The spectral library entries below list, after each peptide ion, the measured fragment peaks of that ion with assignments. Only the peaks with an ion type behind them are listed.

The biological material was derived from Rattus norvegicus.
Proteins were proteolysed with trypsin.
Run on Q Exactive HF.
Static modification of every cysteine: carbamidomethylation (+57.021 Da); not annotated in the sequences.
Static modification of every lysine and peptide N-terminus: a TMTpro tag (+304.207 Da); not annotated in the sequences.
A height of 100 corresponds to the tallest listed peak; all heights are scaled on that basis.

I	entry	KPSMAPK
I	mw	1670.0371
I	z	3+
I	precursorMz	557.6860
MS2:
934.535 100 "y6",
548.373 96 "y2",
1671.043 86 "p",
737.516 58 "b1",
1123.678 43 "b5",
1052.642 33 "b4",
619.410 23 "y3",
305.214 22 "cleaved tag",
451.320 22 "y1",
709.521 20 "a1",
1024.646 16 "a4",
921.601 12 "b3",
750.451 10 "y4",
837.483 8 "y5",
1095.685 4 "a5"
$$$$
Assignment confidence: 99%

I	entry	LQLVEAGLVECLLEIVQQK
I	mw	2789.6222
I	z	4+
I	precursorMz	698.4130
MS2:
659.441 100 "b3",
1015.611 71 "b7",
758.509 64 "b4",
546.357 54 "b2",
451.320 44 "y1",
887.552 41 "b5",
707.437 40 "y3",
579.379 37 "y2",
806.505 33 "y4",
1128.695 27 "b8",
958.589 25 "b6",
690.410 24 "y3-NH3",
1227.763 19 "b9",
919.589 13 "y5",
1048.632 13 "y6",
562.352 12 "y2-NH3",
689.427 11 "y3-H2O",
418.299 11 "b1",
229.118 9 "int VE",
516.249 8 "int ECLL",
403.165 7 "int ECL",
1161.716 7 "y7",
1356.807 6 "b10",
631.446 6 "a3",
385.154 6 "int ECL-H2O",
243.134 5 "int LE",
789.479 5 "y4-NH3",
274.122 5 "int CL",
290.081 5 "int EC",
356.218 5 "int LLE",
561.369 5 "y2-H2O",
389.149 4 "int VEC",
305.215 4 "cleaved tag",
387.206 4 "int CLL",
185.165 4 "int LV-CO",
730.516 4 "a4",
246.127 4 "int CL-CO",
228.134 4 "int VQ",
258.108 4 "int EAG",
342.201 3 "int LVE",
213.160 3 "int LV",
502.233 3 "int LVEC",
240.098 3 "int EAG-H2O",
902.563 3 "y5-NH3",
1031.609 2 "y6-NH3",
272.070 2 "int EC-H2O"
$$$$
Assignment confidence: 99%

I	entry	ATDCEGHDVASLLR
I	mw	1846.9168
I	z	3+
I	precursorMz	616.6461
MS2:
773.451 100 "y7",
110.071 86 "H immonium",
658.425 62 "y6",
1190.506 50 "b8",
967.531 45 "y9",
938.420 43 "b6",
910.510 39 "y8",
592.326 39 "b3",
559.356 38 "y5",
175.119 33 "y1",
1847.923 29 "p",
881.399 22 "b5",
1472.680 20 "y13",
1256.605 20 "y11",
752.357 17 "b4",
1047.484 16 "a7",
488.319 13 "y4",
1096.575 13 "y10",
1429.634 12 "b11-H2O",
376.252 12 "b1",
1371.632 12 "y12",
1289.575 11 "b9",
305.214 9 "cleaved tag",
853.404 9 "a5",
253.093 9 "int HD",
1360.611 9 "b10",
167.093 9 "int GH-CO",
477.299 8 "b2",
1075.481 7 "b7",
310.115 7 "int GHD",
271.176 7 "y2-NH3",
195.088 6 "int GH",
724.367 6 "a4",
158.092 6 "y1-NH3",
1172.495 5 "b8-H2O",
1261.580 5 "a9",
1078.563 5 "y10-H2O",
288.203 5 "y2"
$$$$
Assignment confidence: 99%

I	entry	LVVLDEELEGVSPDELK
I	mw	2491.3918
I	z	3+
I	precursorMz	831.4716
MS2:
1102.631 100 "b7",
905.525 90 "y5",
616.435 65 "b3",
844.545 64 "b5",
729.519 61 "b4",
992.558 61 "y6",
973.589 51 "b6",
451.320 42 "y1",
517.367 30 "b2",
564.404 25 "y2",
693.446 20 "y3",
808.473 18 "y4",
1215.716 18 "b8",
245.077 14 "int DE",
1401.780 13 "b10",
418.298 12 "b1",
1148.647 11 "y8",
374.119 10 "int DEE",
1344.757 10 "b9",
243.134 10 "int EL",
342.129 9 "int PDE",
259.092 9 "int EE",
1084.620 8 "b7-H2O",
229.118 7 "int LD",
213.087 7 "int PD",
358.160 7 "int LDE",
300.155 6 "int LEG",
429.161 6 "int SPDE",
887.515 5 "y5-H2O",
328.186 5 "int VLD",
300.119 5 "int SPD",
675.437 5 "y3-H2O",
487.203 4 "int LDEE",
1074.635 4 "a7",
244.129 4 "int GVS",
157.097 4 "int GV",
185.092 4 "int SP",
305.214 4 "cleaved tag",
187.071 4 "int EG",
1277.689 4 "y9",
356.109 4 "int DEE-H2O",
1091.626 3 "y7",
1500.851 3 "b11",
215.139 3 "int EL-CO",
217.082 3 "int DE-CO",
455.213 3 "int PDEL",
187.107 3 "int VS",
945.594 2 "a6",
241.082 2 "int EE-H2O",
1259.682 2 "y9-H2O",
390.303 2 "a1"
$$$$
Assignment confidence: 99%

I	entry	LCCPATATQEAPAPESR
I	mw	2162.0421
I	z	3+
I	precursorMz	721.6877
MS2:
738.359 100 "b3",
656.336 93 "y6",
727.373 47 "y7",
856.415 36 "y8",
906.449 34 "b5",
578.329 31 "b2",
1007.497 26 "b6",
1085.522 22 "y10",
252.134 22 "int PAT-H2O",
488.246 20 "y4",
984.474 20 "y9",
989.486 17 "b6-H2O",
710.366 17 "a3",
262.151 15 "y2",
418.298 15 "b1",
1156.559 14 "y11",
1257.607 12 "y12",
1060.523 12 "b7-H2O",
1078.535 11 "b7",
471.220 10 "y4-NH3",
835.412 9 "b4",
967.448 9 "y9-NH3",
230.113 9 "int TQ",
878.454 7 "a5",
169.097 7 "int PA",
1161.572 7 "b8-H2O",
141.102 6 "int PA-CO",
175.119 6 "y1",
838.405 5 "y8-H2O",
1436.682 5 "b10",
173.092 5 "int AT",
639.308 5 "y6-NH3",
270.145 5 "int PAT",
1179.580 5 "b8",
258.108 5 "int QE",
359.156 5 "int TQE",
1239.593 5 "y12-H2O",
1138.545 4 "y11-H2O",
966.463 3 "y9-H2O",
550.334 3 "a2",
145.097 3 "int AT-CO",
979.503 3 "a6",
227.103 3 "int PE",
305.214 3 "cleaved tag",
329.145 2 "int QEA",
240.098 2 "int QE-H2O"
$$$$
Assignment confidence: 99%